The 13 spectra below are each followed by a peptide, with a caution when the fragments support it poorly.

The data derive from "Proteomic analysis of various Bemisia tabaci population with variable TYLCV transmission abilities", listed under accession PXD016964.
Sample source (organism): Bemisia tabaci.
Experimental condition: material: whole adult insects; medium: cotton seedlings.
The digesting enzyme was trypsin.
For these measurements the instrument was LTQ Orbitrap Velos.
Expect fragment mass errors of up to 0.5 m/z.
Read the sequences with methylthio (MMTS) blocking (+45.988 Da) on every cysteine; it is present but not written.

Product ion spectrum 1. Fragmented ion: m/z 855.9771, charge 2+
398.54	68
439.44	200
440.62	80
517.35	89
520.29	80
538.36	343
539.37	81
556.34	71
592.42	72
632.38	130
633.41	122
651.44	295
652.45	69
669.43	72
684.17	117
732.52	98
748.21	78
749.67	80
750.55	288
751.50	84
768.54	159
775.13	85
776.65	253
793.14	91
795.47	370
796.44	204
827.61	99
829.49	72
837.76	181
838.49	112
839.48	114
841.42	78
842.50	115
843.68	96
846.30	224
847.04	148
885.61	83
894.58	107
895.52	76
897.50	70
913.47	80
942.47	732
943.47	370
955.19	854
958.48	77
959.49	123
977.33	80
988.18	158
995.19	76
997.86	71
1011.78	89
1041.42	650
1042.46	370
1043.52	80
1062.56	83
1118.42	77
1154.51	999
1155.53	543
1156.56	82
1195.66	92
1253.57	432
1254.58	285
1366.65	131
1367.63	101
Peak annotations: 517.35 = y4, 538.36 = b7-H2O, 539.37 = b7-H2O isotope, 556.34 = b7, 632.38 = y5, 651.44 = b8-H2O, 652.45 = b8-H2O isotope, 669.43 = b8, 684.17 = y11^2+, 748.21 = y13^2+, 768.54 = b9, 776.65 = y14^2+, 795.47 = y6, 796.44 = y6 isotope, 846.30 = p-H2O^2+, 897.50 = b10-H2O, 942.47 = y7, 943.47 = y7 isotope, 1041.42 = y8, 1042.46 = y8 isotope, 1154.51 = y9, 1155.53 = y9 isotope, 1253.57 = y10, 1254.58 = y10 isotope, 1366.65 = y11, 1367.63 = y11 isotope
Call: GTGGALVLVFYDELKK isolated at M+1
Reliability: 99%

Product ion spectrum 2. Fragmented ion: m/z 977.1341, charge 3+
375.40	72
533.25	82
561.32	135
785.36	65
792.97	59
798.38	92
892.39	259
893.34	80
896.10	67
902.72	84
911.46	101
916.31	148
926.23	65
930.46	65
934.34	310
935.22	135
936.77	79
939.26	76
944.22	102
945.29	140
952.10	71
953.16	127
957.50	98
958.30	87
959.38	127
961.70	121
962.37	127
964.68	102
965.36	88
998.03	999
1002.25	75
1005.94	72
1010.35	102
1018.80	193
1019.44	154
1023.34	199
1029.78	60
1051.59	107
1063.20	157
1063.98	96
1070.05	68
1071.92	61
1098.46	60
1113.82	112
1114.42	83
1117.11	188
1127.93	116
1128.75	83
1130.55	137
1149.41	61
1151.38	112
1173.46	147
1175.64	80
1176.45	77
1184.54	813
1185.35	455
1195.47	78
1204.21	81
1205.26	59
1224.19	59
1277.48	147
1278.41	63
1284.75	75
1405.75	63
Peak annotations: 375.40 = y3, 785.36 = b8-H2O, 792.97 = y13^2+, 892.39 = y7, 893.34 = y7 isotope, 916.31 = b9-H2O, 934.34 = b9, 935.22 = b9 isotope, 998.03 = y17^2+, 1018.80 = b19^2+, 1023.34 = y8, 1113.82 = y19^2+, 1130.55 = b11, 1149.41 = y20^2+, 1151.38 = y9, 1204.21 = b22^2+, 1277.48 = b23^2+
Call: VICPTAATMPVTLNN(deam)GFQMPSWFDLK isolated at M+1
Reliability: 75%
Other candidates: VICPTAATMPVTLN(deam)NGFQMPSWFDLK isolated at M+1 (prob. 10%)

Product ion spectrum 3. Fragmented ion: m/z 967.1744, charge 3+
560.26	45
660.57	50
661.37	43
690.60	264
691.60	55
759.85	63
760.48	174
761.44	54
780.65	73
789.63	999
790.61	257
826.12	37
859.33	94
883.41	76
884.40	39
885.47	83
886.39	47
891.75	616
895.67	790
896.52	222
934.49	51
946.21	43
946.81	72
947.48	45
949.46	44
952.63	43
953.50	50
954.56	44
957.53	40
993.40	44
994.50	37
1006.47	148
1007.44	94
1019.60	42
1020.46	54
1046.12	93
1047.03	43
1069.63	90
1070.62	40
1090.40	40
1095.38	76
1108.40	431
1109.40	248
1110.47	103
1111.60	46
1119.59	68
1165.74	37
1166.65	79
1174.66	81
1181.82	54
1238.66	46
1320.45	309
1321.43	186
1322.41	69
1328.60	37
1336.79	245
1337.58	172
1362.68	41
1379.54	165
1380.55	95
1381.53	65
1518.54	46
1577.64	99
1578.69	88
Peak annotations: 690.60 = y11^2+, 759.85 = b14^2+, 789.63 = y13^2+, 859.33 = y7, 885.47 = y23-H2O^3+, 891.75 = y23^3+, 895.67 = y15^2+, 993.40 = b9, 1006.47 = y8, 1007.44 = y8 isotope, 1046.12 = y18^2+, 1069.63 = b19^2+, 1090.40 = b10-H2O, 1108.40 = b10, 1109.40 = b10 isotope, 1119.59 = y9, 1174.66 = y20^2+, 1238.66 = y21^2+, 1320.45 = b12, 1321.43 = b12 isotope, 1336.79 = y23^2+, 1379.54 = y11, 1380.55 = y11 isotope, 1518.54 = b14, 1577.64 = y13, 1578.69 = y13 isotope
Call: PKPVKQEGEDPDPTPYLFVSLEQKR isolated at M+2
Reliability: 99%

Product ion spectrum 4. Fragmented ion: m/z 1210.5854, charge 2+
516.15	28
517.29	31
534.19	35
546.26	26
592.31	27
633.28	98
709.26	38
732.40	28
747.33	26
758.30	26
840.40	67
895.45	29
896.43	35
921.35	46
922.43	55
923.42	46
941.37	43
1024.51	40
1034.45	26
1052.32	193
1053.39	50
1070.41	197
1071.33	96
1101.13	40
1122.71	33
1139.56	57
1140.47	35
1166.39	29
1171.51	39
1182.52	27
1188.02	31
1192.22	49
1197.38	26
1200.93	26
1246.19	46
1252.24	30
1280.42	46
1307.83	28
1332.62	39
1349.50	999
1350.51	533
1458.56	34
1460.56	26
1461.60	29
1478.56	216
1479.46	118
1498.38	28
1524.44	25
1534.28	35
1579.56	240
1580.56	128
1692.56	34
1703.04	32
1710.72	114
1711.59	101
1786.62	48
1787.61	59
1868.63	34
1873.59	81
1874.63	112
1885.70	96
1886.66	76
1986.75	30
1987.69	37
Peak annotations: 516.15 = y4-H2O, 534.19 = y4, 546.26 = b5, 633.28 = y5, 709.26 = b6, 732.40 = y6, 840.40 = b7, 895.45 = y7, 941.37 = b8, 1024.51 = y8, 1052.32 = b9-H2O, 1053.39 = b9-H2O isotope, 1070.41 = b9, 1071.33 = b9 isotope, 1200.93 = p-H2O^2+, 1280.42 = b11, 1332.62 = y11-NH3, 1349.50 = y11, 1350.51 = y11 isotope, 1460.56 = y12-H2O, 1461.60 = y12-NH3, 1478.56 = y12, 1479.46 = y12 isotope, 1524.44 = b13, 1579.56 = y13, 1580.56 = y13 isotope, 1692.56 = y14-H2O, 1710.72 = y14, 1711.59 = y14 isotope, 1786.62 = b15, 1787.61 = b15 isotope, 1873.59 = y15, 1874.63 = y15 isotope, 1885.70 = b16, 1886.66 = b16 isotope, 1986.75 = y16, 1987.69 = y16 isotope
Call: GFEVIYMTEPIDEYVVQQMK isolated at M+1
Reliability: 99%

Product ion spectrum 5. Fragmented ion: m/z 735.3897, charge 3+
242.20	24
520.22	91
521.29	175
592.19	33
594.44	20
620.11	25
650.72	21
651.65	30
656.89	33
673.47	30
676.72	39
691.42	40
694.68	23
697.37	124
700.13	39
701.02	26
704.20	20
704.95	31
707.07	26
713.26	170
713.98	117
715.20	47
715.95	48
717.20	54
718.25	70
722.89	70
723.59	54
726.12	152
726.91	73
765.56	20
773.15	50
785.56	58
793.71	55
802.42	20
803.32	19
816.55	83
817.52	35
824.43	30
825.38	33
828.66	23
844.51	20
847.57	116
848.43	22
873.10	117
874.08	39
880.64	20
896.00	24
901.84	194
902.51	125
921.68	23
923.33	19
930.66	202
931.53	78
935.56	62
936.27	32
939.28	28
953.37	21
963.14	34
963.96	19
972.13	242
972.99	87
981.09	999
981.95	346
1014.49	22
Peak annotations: 242.20 = b2, 594.44 = y9^2+, 673.47 = y5, 697.37 = y17^3+, 802.42 = y6, 816.55 = y13^2+, 873.10 = y14^2+, 902.51 = b8, 930.66 = y15^2+, 972.13 = y16-H2O^2+, 981.09 = y16^2+, 1014.49 = b17^2+
Call: LKTDLSDEITFHEEQIKR isolated at M+2
Reliability: 99%

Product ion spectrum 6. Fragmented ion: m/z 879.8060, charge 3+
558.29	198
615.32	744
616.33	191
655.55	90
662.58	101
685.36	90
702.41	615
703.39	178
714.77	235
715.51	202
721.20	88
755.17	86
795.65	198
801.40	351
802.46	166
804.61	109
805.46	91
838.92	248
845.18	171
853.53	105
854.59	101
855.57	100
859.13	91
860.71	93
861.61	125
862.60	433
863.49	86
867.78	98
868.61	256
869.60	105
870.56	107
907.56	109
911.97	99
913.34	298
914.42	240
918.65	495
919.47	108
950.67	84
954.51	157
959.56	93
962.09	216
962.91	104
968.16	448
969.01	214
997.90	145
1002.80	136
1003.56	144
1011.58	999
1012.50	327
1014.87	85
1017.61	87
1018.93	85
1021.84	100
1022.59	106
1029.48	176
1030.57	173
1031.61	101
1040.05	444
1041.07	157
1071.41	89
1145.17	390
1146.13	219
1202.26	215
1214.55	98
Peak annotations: 558.29 = y5, 615.32 = y6, 616.33 = y6 isotope, 655.55 = b11^2+ or y13-H2O^2+, 702.41 = y7, 703.39 = y7 isotope, 801.40 = y8, 802.46 = y8 isotope, 804.61 = b14^2+, 862.60 = y16^2+, 911.97 = y17^2+, 913.34 = b8, 918.65 = b16^2+, 968.16 = b17^2+, 1011.58 = b18^2+, 1029.48 = y10, 1040.05 = b19^2+, 1145.17 = b21^2+, 1202.26 = b22^2+, 1214.55 = y12
Call: VTHSIEFVPLWLNADIVSGPINSK isolated at M+1
Reliability: 99%

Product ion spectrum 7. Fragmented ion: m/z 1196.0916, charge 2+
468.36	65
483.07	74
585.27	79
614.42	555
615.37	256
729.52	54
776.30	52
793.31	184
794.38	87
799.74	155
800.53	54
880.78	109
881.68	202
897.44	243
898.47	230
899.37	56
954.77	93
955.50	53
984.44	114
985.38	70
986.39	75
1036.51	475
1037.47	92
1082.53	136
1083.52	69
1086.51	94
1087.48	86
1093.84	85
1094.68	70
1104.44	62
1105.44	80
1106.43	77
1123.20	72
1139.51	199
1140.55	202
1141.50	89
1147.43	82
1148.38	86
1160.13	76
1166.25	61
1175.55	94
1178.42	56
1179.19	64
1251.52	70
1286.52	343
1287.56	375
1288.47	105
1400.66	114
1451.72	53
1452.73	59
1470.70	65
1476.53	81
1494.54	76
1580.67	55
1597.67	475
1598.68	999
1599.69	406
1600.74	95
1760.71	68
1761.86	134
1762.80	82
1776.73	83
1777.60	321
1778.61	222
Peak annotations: 483.07 = b4, 614.42 = y5, 615.37 = y5 isotope, 729.52 = y6, 776.30 = b6-NH3, 793.31 = b6, 794.38 = b6 isotope, 799.74 = y15^2+, 881.68 = y16^2+, 897.44 = y8, 1036.51 = y18^2+, 1086.51 = b9-H2O, 1093.84 = y19^2+, 1104.44 = b9, 1140.55 = y11, 1141.50 = y11 isotope, 1251.52 = b10, 1287.56 = y12, 1288.47 = y12 isotope, 1400.66 = y13, 1476.53 = b13-H2O, 1494.54 = b13, 1580.67 = y15-H2O, 1598.68 = y15, 1599.69 = y15 isotope, 1760.71 = b16-NH3, 1761.86 = y16, 1762.80 = y16 isotope, 1777.60 = b16, 1778.61 = b16 isotope
Call: FGDYFYPTIFGGQ(deam)PADPEKLK
Reliability: 90%

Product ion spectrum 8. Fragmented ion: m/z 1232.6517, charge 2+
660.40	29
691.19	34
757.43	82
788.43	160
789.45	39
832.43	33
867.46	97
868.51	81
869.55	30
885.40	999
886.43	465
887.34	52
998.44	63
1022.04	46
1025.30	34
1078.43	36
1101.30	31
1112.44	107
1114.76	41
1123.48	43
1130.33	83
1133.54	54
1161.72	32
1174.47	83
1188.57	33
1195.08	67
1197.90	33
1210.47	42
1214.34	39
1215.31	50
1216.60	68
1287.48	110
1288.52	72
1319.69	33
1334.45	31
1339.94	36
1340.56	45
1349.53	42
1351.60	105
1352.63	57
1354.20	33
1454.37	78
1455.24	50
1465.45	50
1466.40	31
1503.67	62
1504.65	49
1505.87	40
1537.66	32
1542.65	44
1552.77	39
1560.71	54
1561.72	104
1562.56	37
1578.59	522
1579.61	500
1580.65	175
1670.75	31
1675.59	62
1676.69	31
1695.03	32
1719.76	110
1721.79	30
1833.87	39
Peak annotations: 691.19 = y6, 788.43 = y7, 789.45 = y7 isotope, 867.46 = y8-H2O, 885.40 = y8, 886.43 = y8 isotope, 998.44 = y9, 1112.44 = y10, 1123.48 = b9, 1210.47 = y11-NH3, 1334.45 = b11-NH3, 1340.56 = y12, 1351.60 = b11, 1352.63 = b11 isotope, 1503.67 = y13, 1504.65 = y13 isotope, 1560.71 = b13-H2O, 1561.72 = b13-NH3, 1562.56 = b13-NH3 isotope, 1578.59 = b13, 1579.61 = b13 isotope, 1719.76 = y15
Call: YKPLEISEYIDNIPPPSVNFK isolated at M+1
Reliability: 90%

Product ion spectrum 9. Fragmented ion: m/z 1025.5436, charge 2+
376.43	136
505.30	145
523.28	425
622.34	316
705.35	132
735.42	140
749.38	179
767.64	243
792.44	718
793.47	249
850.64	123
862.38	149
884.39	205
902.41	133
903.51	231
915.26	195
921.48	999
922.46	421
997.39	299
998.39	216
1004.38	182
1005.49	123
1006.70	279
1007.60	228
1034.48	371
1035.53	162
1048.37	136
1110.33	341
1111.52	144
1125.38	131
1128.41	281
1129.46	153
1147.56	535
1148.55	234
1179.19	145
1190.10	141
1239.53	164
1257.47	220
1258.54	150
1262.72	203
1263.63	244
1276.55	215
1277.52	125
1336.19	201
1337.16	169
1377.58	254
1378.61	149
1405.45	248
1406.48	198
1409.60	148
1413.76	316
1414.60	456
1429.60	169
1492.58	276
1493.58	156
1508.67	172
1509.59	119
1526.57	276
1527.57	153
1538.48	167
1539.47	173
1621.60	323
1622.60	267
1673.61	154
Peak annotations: 523.28 = y4, 622.34 = y5, 735.42 = y6, 792.44 = y7, 793.47 = y7 isotope, 884.39 = b9-H2O, 902.41 = b9, 921.48 = y8, 922.46 = y8 isotope, 997.39 = b10-H2O, 998.39 = b10-H2O isotope, 1034.48 = y9, 1035.53 = y9 isotope, 1110.33 = b11-H2O, 1111.52 = b11-H2O isotope, 1128.41 = b11, 1129.46 = b11 isotope, 1147.56 = y10, 1148.55 = y10 isotope, 1239.53 = b12-H2O, 1257.47 = b12, 1258.54 = b12 isotope, 1276.55 = y11, 1277.52 = y11 isotope, 1377.58 = y12, 1378.61 = y12 isotope, 1409.60 = b14-H2O, 1492.58 = y13, 1493.58 = y13 isotope, 1508.67 = b15-H2O, 1509.59 = b15-H2O isotope, 1526.57 = b15, 1527.57 = b15 isotope, 1621.60 = y14, 1622.60 = y14 isotope, 1673.61 = b16
Call: LGGTVEDTELIEGLVFTQK isolated at M+1
Reliability: 99%

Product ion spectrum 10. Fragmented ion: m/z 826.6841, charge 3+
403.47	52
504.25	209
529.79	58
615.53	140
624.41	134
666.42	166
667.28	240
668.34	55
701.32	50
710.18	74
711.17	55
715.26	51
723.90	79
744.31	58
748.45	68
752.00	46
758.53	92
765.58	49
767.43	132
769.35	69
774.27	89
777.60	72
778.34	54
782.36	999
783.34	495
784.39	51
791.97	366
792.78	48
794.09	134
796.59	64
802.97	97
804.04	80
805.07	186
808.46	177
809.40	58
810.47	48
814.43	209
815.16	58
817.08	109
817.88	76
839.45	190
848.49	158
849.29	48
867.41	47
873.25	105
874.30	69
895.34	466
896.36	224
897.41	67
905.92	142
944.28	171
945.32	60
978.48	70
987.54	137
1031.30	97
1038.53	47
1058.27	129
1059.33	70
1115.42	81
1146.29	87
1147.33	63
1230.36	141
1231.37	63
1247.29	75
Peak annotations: 504.25 = y4, 529.79 = y8^2+, 624.41 = b11^2+, 666.42 = y11^2+, 667.28 = y5, 668.34 = y5 isotope, 710.18 = b13^2+, 723.90 = y12^2+, 744.31 = b6, 767.43 = y13^2+, 782.36 = y6, 783.34 = y6 isotope, 791.97 = b14^2+, 802.97 = y14^2+, 839.45 = b15-H2O^2+, 848.49 = b15^2+, 867.41 = y15^2+, 873.25 = b7, 874.30 = b7 isotope, 895.34 = y7, 896.36 = y7 isotope, 905.92 = b16^2+, 944.28 = b8, 945.32 = b8 isotope, 987.54 = b17^2+, 1031.30 = b9, 1058.27 = y8, 1059.33 = y8 isotope, 1115.42 = y9, 1146.29 = b10, 1147.33 = b10 isotope, 1230.36 = y10, 1231.37 = y10 isotope, 1247.29 = b11
Call: NKEQDEEASDTN(deam)GYIDYTNNR isolated at M+1
Reliability: 90%

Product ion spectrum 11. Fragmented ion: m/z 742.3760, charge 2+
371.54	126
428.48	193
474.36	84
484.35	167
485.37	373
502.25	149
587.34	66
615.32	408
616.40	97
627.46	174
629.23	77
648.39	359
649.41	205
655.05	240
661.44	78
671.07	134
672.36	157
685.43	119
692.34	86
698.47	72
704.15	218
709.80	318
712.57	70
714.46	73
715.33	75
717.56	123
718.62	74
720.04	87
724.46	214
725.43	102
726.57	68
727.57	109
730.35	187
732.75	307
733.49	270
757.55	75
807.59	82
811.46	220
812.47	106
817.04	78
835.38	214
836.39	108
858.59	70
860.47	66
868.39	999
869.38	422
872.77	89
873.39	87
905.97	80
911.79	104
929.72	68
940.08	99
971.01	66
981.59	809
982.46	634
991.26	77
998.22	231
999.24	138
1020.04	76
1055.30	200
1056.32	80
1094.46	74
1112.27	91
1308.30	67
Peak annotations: 484.35 = b5-H2O, 485.37 = y5, 502.25 = b5, 587.34 = a6, 615.32 = b6, 616.40 = b6 isotope, 648.39 = y6, 671.07 = y12^2+, 672.36 = b7, 732.75 = p-H2O^2+, 811.46 = y7, 812.47 = y7 isotope, 835.38 = b8, 836.39 = b8 isotope, 868.39 = y8, 869.38 = y8 isotope, 981.59 = y9, 982.46 = y9 isotope, 1094.46 = b11-H2O
Call: AAMDILGYYGGPVR isolated at M+1
Reliability: 99%

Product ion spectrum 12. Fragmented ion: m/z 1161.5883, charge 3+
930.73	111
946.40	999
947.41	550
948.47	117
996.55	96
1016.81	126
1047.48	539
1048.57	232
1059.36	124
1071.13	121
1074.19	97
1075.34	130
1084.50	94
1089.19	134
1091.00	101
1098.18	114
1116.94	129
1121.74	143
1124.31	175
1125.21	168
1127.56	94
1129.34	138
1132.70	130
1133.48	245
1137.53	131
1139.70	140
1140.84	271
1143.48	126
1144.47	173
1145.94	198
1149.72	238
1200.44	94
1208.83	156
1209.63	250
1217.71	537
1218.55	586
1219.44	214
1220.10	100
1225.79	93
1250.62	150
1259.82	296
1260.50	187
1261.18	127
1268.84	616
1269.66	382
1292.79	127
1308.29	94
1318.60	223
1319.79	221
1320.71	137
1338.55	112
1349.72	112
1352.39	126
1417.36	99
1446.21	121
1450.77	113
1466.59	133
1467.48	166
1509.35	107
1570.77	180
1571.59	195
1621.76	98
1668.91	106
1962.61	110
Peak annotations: 946.40 = y8, 947.41 = y8 isotope, 1047.48 = y9, 1048.57 = y9 isotope, 1116.94 = y20^2+, 1133.48 = b20^2+, 1209.63 = b22-H2O^2+, 1217.71 = y11, 1218.55 = b22^2+, 1250.62 = b11, 1268.84 = b23^2+, 1292.79 = y23^2+, 1318.60 = y12, 1319.79 = y12 isotope, 1417.36 = b26^2+, 1466.59 = b13 or b27^2+, 1570.77 = y28^2+, 1621.76 = y29^2+, 1668.91 = b30^2+
Call: LQTPGSWEHITSQ(deam)IGMFSYTGLTPAQVQYLK
Reliability: 70%
Other candidates: LQTPGSWEHITSQIGMFSYTGLTPAQ(deam)VQYLK (prob. 15%); anything else (prob. 15%)

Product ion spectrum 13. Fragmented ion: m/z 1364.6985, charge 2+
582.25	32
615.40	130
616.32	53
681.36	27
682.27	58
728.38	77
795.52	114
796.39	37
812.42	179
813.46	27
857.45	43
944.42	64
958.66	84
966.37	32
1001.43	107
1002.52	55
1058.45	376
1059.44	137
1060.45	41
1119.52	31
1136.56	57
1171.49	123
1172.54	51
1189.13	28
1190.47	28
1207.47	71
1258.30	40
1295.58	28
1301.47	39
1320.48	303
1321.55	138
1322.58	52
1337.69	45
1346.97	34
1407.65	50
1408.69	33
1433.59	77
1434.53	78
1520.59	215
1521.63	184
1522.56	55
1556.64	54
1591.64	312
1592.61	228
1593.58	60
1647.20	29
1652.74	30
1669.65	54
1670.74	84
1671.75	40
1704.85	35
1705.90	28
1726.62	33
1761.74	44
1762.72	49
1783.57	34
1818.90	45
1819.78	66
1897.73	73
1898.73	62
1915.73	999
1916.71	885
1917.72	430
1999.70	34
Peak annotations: 615.40 = y6, 616.32 = y6 isotope, 682.27 = b6-NH3, 728.38 = y7, 812.42 = b7, 813.46 = b7 isotope, 857.45 = y8, 944.42 = y9, 958.66 = y20^2+, 966.37 = b9, 1001.43 = y10, 1002.52 = y10 isotope, 1058.45 = y11, 1059.44 = y11 isotope, 1119.52 = b11-NH3, 1136.56 = b11, 1171.49 = y12, 1172.54 = y12 isotope, 1190.47 = b12-NH3, 1207.47 = b12, 1320.48 = y13, 1321.55 = y13 isotope, 1407.65 = b14, 1408.69 = b14 isotope, 1433.59 = y14, 1434.53 = y14 isotope, 1520.59 = y15, 1521.63 = y15 isotope, 1556.64 = b15, 1591.64 = y16, 1592.61 = y16 isotope, 1652.74 = b16-NH3, 1669.65 = b16, 1704.85 = y17, 1705.90 = y17 isotope, 1726.62 = b17, 1761.74 = y18, 1762.72 = y18 isotope, 1818.90 = y19, 1915.73 = y20, 1916.71 = y20 isotope, 1999.70 = b20
Call: VLEENNLPGGIASLCLGGSEIGQAIAR isolated at M+1
Reliability: 99%